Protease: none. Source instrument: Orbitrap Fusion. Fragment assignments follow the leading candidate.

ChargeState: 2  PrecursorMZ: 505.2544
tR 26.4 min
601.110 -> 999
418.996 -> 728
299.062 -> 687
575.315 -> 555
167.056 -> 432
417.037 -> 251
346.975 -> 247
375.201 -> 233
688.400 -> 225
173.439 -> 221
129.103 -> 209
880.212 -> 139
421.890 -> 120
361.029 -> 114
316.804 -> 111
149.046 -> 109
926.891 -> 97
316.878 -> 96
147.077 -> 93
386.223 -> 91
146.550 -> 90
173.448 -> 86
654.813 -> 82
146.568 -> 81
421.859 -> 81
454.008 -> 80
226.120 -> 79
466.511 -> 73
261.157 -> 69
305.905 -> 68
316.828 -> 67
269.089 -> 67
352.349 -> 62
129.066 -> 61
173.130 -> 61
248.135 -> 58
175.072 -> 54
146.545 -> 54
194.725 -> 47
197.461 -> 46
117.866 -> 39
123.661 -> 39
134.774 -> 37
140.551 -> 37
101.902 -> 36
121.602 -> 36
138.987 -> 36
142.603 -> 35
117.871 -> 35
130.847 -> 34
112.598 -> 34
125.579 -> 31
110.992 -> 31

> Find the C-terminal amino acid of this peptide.
Lysine, K.

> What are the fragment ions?
- y(2) +NK, 261.157
- y(3) +N, 375.201
- y(5) +SL, 575.315
- y(6) +L, 688.400
- b(2) +SS, 175.072
- y(1)-H2O, 129.103
- a(2), 147.077

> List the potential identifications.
{"SSM[+15.9949]LSLNNK": "99%"}

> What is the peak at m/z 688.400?
The ion at m/z 688.400 is y(6), corresponding to the last 6 residues (LSLNNK), charge 1+.

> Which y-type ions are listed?
y2, y3, y5 and y6.

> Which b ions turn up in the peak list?
b2.

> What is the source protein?
Inositol 1,4,5-trisphosphate-gated calcium channel ITPR3 (ITPR3, Q14573), residues 2086 to 2094.